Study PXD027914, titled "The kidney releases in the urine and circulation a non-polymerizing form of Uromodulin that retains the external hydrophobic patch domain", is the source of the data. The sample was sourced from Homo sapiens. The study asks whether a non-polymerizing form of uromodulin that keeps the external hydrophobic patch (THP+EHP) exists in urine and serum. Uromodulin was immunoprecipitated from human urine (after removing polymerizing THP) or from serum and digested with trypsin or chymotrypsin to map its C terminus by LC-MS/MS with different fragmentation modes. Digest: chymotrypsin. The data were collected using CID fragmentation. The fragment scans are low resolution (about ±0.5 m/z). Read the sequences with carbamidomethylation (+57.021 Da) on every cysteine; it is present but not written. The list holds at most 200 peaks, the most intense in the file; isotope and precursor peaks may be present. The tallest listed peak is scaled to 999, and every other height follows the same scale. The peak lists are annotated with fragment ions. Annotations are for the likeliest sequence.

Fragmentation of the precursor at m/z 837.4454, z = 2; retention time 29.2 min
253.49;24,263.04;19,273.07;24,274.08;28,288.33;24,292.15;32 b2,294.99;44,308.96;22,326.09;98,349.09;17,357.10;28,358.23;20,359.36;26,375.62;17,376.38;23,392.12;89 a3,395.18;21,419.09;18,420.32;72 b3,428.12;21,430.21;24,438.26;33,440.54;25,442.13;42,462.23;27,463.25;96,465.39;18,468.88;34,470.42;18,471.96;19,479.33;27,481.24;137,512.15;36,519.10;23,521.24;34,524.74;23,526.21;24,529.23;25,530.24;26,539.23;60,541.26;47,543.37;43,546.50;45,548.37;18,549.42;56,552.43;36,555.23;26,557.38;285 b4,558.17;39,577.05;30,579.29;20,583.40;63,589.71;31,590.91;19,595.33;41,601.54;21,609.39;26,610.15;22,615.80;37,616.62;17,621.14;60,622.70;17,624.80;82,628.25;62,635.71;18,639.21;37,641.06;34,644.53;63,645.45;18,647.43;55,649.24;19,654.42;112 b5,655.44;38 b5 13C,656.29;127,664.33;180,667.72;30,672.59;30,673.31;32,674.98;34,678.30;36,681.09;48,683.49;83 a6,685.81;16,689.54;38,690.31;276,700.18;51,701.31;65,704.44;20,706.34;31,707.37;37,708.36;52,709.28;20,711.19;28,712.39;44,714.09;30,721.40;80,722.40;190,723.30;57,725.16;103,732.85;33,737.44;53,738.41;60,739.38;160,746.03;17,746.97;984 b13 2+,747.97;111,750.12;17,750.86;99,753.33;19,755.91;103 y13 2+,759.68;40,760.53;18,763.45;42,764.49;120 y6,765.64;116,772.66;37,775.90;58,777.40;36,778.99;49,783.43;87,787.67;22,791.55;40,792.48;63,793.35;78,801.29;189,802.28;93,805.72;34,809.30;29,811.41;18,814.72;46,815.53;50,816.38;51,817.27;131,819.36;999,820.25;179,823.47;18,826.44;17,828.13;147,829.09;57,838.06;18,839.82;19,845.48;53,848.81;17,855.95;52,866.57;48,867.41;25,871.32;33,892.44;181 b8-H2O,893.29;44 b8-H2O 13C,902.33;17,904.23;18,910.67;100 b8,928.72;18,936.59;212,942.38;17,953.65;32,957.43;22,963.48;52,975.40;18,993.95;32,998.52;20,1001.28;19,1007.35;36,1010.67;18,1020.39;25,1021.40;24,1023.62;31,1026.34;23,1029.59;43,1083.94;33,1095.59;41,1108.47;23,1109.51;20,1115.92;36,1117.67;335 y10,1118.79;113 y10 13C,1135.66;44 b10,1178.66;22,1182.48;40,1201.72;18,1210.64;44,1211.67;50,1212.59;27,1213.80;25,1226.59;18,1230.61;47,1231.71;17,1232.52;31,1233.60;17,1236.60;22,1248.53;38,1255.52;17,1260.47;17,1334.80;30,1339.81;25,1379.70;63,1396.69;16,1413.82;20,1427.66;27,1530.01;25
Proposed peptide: YQQHPGKAPKLMIY, firm, 99%
Elemental formula: C78H120N20O19S
Share of listed intensity explained: 23%
Precursor neutral mass: 1672.876 Da
Order taken from the database: G6-A8, P9-K10, L11-I13